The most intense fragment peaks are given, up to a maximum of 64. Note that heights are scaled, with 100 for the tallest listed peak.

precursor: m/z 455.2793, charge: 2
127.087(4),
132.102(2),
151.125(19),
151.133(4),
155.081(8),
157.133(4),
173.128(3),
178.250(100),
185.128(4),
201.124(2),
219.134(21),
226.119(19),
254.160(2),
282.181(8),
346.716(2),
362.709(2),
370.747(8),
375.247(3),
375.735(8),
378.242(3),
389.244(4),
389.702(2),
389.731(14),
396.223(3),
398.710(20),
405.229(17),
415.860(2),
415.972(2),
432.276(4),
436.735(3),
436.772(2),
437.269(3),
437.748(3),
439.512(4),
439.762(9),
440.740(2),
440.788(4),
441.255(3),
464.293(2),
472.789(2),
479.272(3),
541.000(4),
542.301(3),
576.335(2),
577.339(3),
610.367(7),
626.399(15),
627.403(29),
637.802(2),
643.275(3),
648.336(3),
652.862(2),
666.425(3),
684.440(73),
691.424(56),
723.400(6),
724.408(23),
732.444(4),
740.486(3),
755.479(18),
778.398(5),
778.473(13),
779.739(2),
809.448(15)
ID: GPAPRVLSL
Confidence: 99%
Not ruled out: none in contention
Modified residues: none | Error: -0.3 ppm | Backbone bonds with an ion: 5 of 8 | Protein: YLP motif-containing protein 1 (YLPM1, P49750) | Residues: 1863-1871
Annotation: 132.10 -> y1 | 219.13 -> y2 | 684.44 -> y6 | 755.48 -> y7 | 378.24 -> y7^2+ | 155.08 -> b2 | 226.12 -> b3 | 479.27 -> b5 | 691.42 -> b7 | 389.73 -> b8^2+ | 201.12 -> y2-H2O | 666.43 -> y6-H2O | 127.09 -> a2

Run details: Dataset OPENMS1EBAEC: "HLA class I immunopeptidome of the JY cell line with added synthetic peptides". Taxon: Homo sapiens. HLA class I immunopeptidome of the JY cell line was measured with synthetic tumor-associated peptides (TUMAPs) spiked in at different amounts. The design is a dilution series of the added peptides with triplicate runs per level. The sample: strain: JY cell line. Proteolytic digestion was not part of the sample preparation. Peptides were fragmented with CID.